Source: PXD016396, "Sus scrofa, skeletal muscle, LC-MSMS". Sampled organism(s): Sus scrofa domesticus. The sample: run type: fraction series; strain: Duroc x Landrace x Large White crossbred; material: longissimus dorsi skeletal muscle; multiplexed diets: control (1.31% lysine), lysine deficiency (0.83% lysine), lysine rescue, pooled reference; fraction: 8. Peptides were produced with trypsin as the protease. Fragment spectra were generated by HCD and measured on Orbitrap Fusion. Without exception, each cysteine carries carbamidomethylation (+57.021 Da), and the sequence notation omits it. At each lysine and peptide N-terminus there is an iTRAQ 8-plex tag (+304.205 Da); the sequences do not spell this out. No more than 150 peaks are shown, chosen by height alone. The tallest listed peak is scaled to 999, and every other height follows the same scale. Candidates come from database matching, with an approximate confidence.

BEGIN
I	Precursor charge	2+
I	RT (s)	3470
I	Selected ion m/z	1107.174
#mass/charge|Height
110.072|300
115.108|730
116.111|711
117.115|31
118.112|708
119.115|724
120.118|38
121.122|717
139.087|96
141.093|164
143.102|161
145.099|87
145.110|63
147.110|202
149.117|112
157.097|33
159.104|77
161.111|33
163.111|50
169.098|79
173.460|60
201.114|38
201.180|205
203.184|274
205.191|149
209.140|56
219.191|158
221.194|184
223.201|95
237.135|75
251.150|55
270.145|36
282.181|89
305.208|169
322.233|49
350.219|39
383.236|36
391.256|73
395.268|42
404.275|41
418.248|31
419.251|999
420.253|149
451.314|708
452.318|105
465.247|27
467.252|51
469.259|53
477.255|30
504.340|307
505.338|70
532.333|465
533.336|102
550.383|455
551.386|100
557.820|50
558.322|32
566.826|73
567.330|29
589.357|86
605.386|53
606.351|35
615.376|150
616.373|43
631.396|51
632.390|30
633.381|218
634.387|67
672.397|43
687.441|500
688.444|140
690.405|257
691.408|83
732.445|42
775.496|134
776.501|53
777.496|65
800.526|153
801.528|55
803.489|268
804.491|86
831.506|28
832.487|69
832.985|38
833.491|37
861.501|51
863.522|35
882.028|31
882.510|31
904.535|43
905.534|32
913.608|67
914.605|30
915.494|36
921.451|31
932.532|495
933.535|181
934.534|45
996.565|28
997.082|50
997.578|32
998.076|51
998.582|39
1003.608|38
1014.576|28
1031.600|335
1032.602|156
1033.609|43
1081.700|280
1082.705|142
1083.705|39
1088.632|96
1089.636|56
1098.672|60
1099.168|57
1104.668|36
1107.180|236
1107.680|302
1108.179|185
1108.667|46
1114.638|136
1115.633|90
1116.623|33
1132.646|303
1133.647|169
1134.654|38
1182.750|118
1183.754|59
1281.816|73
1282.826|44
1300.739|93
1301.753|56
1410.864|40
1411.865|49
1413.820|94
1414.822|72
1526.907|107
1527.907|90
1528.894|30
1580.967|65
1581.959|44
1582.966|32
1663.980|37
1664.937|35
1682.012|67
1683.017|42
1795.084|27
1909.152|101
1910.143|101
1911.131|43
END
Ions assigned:
| m/z | ion |
|---|---|
| 451.314 | y_1 +K |
| 550.383 | y_2 +V |
| 687.441 | y_3 +H |
| 800.526 | y_4 +L |
| 913.608 | y_5 +L |
| 1081.700 | y_7 +PA |
| 1182.750 | y_8 +T |
| 1281.816 | y_9 +V |
| 1410.864 | y_10 +E |
| 1580.967 | y_12 +GL |
| 1682.012 | y_13 +T |
| 1795.084 | y_14 +L |
| 419.251 | b_1 +N |
| 532.333 | b_2 +L |
| 633.381 | b_3 +T |
| 690.405 | b_4 +G |
| 803.489 | b_5 +L |
| 932.532 | b_6 +E |
| 1031.600 | b_7 +V |
| 1132.646 | b_8 +T |
| 1300.739 | b_10 +PA |
| 1413.820 | b_11 +L |
| 1526.907 | b_12 +L |
| 1663.980 | b_13 +H |
| 832.487 | b_13++ |
| 882.028 | b_14++ +V |
| 615.376 | b_3-H2O |
| 672.397 | b_4-H2O |
| 915.494 | b_6-NH3 |
| 1014.576 | b_7-NH3 |
| 1114.638 | b_8-H2O |
| 391.256 | a_1 |
| 504.340 | a_2 |
| 605.386 | a_3 |
| 775.496 | a_5 |
| 904.535 | a_6 |
| 1003.608 | a_7 |
| 1098.672 | p-NH3++ |
| 1107.180 | p++ |
| 169.098 | int PA |
| 209.140 | int HV-CO |
| 237.135 | int HV |
| 251.150 | int LH |
| 270.145 | int TPA |
| 282.181 | int PAL |
| 350.219 | int LHV |
| 110.072 | imm(H) |
| 115.108 | tag reporter |
| 116.111 | tag reporter |
| 117.115 | tag reporter |
| 118.112 | tag reporter |
| 119.115 | tag reporter |
| 120.118 | tag reporter |
| 121.122 | tag reporter |
| 420.253 | b_1 M+1 |
| 452.318 | y_1 M+1 |
| 505.338 | a_2 M+1 |
| 533.336 | b_2 M+1 |
| 551.386 | y_2 M+1 |
| 634.387 | b_3 M+1 |
| 688.444 | y_3 M+1 |
| 691.408 | b_4 M+1 |
| 776.501 | a_5 M+1 |
| 801.528 | y_4 M+1 |
| 804.491 | b_5 M+1 |
| 832.985 | b_13++ M+1 |
| 833.491 | b_13++ M+2 |
| 905.534 | a_6 M+1 |
| 914.605 | y_5 M+1 |
| 933.535 | b_6 M+1 |
| 934.534 | b_6 M+2 |
| 1032.602 | b_7 M+1 |
| 1033.609 | b_7 M+2 |
| 1082.705 | y_7 M+1 |
| 1083.705 | y_7 M+2 |
| 1099.168 | p-NH3++ M+1 |
| 1107.680 | p++ M+1 |
| 1108.179 | p++ M+2 |
| 1115.633 | b_8-H2O M+1 |
| 1133.647 | b_8 M+1 |
| 1134.654 | b_8 M+2 |
| 1183.754 | y_8 M+1 |
| 1282.826 | y_9 M+1 |
| 1301.753 | b_10 M+1 |
| 1411.865 | y_10 M+1 |
| 1414.822 | b_11 M+1 |
| 1527.907 | b_12 M+1 |
| 1581.959 | y_12 M+1 |
| 1582.966 | y_12 M+2 |
| 1683.017 | y_13 M+1 |
Peptide call: NLTGLEVTPALLHVK
Chance of being right: 0.99
Runners-up: -
Molecular formula: C87[13C]14H173N25[15N]2O27
Calculated monoisotopic mass: 2212.3405 Da
Matched intensity: 78%
Residues whose order the peaks leave open: P9-A10